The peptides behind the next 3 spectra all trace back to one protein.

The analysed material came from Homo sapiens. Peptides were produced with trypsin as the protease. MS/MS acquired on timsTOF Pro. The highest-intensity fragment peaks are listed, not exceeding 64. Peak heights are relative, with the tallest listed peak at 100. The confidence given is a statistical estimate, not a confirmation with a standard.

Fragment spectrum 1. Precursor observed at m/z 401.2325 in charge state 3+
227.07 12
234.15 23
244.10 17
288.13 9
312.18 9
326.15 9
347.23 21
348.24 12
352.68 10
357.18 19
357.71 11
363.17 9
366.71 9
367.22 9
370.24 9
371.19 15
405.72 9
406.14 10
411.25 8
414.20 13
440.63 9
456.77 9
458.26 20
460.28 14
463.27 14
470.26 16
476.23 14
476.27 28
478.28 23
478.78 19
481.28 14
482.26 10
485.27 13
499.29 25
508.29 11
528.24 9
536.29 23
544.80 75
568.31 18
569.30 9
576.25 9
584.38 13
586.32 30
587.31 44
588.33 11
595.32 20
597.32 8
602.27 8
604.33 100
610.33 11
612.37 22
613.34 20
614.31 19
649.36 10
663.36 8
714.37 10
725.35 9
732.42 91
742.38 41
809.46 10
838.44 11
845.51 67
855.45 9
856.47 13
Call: IDQLKQELSK, probability 99%
Interpreted peaks: 234.15 [y2], 347.23 [y3], 476.27 [y4], 604.33 [y5], 732.42 [y6], 366.71 [y6++], 845.51 [y7], 544.80 [y9++], 357.18 [b3], 470.26 [b4], 855.45 [b7], 458.26 [y4-H2O], 586.32 [y5-H2O], 587.31 [y5-NH3], 357.71 [y6-H2O++], 478.28 [y8-H2O++], 478.78 [y8-NH3++], 536.29 [y9-NH3++], 838.44 [b7-NH3], 244.10 [DQ internal], 371.19 [QEL internal], 485.27 [DQLK internal], 499.29 [LKQE internal]

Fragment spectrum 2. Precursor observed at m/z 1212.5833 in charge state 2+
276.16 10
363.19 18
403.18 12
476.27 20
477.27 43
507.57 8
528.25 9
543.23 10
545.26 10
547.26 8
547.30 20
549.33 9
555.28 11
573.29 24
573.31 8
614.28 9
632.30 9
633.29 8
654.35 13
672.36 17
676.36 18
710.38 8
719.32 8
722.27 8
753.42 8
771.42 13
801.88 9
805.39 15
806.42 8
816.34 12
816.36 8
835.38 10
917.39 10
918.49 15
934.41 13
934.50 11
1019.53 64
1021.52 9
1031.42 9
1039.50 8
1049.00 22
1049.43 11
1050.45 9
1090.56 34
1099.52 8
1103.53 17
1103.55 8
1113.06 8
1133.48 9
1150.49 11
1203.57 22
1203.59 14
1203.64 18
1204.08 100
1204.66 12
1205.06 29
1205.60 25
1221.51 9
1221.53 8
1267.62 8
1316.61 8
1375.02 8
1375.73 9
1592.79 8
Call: SLQTDSSNTDTALATLEEALSEK, probability 99%
Interpreted peaks: 276.16 [y2], 363.19 [y3], 476.27 [y4], 547.30 [y5], 676.36 [y6], 805.39 [y7], 918.49 [y8], 1019.53 [y9], 1090.56 [y10], 1203.64 [y11], 1375.73 [y13], 545.26 [b5], 632.30 [b6], 719.32 [b7], 934.41 [b9], 1049.43 [b10], 1150.49 [b11], 1221.51 [b12], 1039.50 [y20-H2O++], 1103.53 [y21-H2O++], 614.28 [b6-H2O], 816.34 [b8-NH3], 917.39 [b9-NH3], 1031.42 [b10-H2O], 1133.48 [b11-NH3], 1316.61 [b13-H2O], 1203.57 [precursor-H2O++], 1204.08 [precursor-NH3++]

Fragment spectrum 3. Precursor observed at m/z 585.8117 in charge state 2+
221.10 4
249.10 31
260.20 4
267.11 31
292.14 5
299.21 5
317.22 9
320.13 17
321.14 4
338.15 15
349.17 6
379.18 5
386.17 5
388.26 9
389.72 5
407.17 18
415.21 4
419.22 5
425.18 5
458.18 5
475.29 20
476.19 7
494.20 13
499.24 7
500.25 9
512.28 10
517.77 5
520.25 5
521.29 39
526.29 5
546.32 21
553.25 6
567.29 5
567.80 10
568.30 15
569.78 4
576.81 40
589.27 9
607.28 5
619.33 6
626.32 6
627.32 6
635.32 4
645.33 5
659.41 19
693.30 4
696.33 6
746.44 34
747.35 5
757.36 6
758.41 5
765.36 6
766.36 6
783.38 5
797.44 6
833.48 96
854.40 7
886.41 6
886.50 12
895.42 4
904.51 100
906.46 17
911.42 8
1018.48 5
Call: EHASSLASAGLK, probability 99%
Interpreted peaks: 317.22 [y3], 388.26 [y4], 475.29 [y5], 546.32 [y6], 659.41 [y7], 746.44 [y8], 833.48 [y9], 904.51 [y10], 521.29 [y11++], 267.11 [b2], 338.15 [b3], 425.18 [b4], 696.33 [b7], 854.40 [b9], 911.42 [b10], 299.21 [y3-H2O], 886.50 [y10-H2O], 512.28 [y11-H2O++], 249.10 [b2-H2O], 320.13 [b3-H2O], 407.17 [b4-H2O], 494.20 [b5-H2O], 607.28 [b6-H2O], 765.36 [b8-H2O], 576.81 [precursor-H2O++]

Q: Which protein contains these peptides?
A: ERC protein 2 (ERC2, O15083).

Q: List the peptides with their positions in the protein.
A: IDQLKQELSK (436-445), SLQTDSSNTDTALATLEEALSEK (571-593), EHASSLASAGLK (648-659).

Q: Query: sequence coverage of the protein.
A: 5% of the sequence (45 out of 957 residues).